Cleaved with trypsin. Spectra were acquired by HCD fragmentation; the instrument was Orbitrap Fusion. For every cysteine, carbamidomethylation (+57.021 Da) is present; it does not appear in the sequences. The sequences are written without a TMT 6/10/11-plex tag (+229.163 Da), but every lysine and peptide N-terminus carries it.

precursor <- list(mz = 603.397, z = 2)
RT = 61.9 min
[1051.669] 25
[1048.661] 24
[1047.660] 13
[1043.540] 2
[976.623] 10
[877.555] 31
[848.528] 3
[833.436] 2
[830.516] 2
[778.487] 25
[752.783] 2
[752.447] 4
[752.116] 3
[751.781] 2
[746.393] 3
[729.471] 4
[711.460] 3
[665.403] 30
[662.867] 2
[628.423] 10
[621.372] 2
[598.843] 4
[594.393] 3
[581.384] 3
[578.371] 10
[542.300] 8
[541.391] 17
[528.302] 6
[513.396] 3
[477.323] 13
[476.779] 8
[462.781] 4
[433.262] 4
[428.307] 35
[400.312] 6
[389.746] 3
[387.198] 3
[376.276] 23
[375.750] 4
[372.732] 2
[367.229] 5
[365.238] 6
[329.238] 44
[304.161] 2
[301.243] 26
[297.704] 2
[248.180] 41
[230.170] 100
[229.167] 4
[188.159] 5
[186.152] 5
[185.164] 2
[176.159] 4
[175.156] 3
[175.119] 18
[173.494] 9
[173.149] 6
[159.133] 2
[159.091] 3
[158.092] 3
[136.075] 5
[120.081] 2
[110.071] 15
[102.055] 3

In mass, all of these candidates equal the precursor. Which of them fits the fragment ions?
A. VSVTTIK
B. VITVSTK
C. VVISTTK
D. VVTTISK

VVISTTK, choice C. Matched b and y ions stand at 4 for A, 6 for B, 13 for C and 7 for D.

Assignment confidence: confident, 99%
Peak labels: whole tag 230.170, a1 301.243, b1 329.238, y1 376.276, y5++ 389.746, a2 400.312, b2 428.307, y2 477.323, a3 513.396, b3 541.391, y3 578.371, precursor-H2O++ 594.393, b4 628.423, y4 665.403, b5-H2O 711.460, b5 729.471, y5 778.487, b6 830.516, y6 877.555